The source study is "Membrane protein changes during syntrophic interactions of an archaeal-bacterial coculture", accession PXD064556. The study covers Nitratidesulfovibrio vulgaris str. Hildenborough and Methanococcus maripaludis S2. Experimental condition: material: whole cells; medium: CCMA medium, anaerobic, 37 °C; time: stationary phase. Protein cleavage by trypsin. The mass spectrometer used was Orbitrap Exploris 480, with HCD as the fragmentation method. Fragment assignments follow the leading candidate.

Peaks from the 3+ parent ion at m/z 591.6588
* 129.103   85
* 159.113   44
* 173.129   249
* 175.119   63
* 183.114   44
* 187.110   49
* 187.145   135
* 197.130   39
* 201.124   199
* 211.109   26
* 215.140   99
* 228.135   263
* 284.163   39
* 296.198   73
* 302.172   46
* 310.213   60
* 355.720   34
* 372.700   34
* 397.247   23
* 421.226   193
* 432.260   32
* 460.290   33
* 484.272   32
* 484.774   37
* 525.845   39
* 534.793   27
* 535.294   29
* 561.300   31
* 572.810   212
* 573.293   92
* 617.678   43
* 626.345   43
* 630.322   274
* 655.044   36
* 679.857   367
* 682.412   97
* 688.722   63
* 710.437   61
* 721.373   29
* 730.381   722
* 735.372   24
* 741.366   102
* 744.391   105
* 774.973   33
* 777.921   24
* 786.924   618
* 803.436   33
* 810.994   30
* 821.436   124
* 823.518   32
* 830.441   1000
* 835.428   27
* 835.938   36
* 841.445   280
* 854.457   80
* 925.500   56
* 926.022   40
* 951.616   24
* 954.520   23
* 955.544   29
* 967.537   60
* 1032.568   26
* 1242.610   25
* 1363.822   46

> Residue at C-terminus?
Arginine, written R.

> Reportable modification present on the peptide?
Nope.

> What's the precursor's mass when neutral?
In daltons, 1771.955, from (m/z − 1.00728) × 3.

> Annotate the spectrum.
175.119 [y_1] | 432.260 [y_4] | 561.300 [y_5] | 803.436 [y_7] | 572.810 [y_10²⁺] | 630.322 [y_11²⁺] | 679.857 [y_12²⁺] | 730.381 [y_13²⁺] | 786.924 [y_14²⁺] | 830.441 [y_15²⁺] | 201.124 [b_2] | 1242.610 [y_11-NH3] | 721.373 [y_13-H2O²⁺] | 777.921 [y_14-H2O²⁺] | 821.436 [y_15-H2O²⁺] | 183.114 [b_2-H2O] | 296.198 [b_3-H2O] | 397.247 [b_4-H2O] | 173.129 [a_2] | 159.113 [internal VS-CO] | 187.110 [internal VS] | 187.145 [internal LT-CO] | 197.130 [internal LT-H2O] | 215.140 [internal LT] | 284.163 [internal SLT-H2O] | 302.172 [internal SLT]

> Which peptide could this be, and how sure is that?
ISLTVDNARLEEAVSR (confidence 0.99)

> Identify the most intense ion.
The peak at m/z 830.441 is the ion y_15²⁺, which here means the last 15 residues (SLTVDNARLEEAVSR), charge 2+.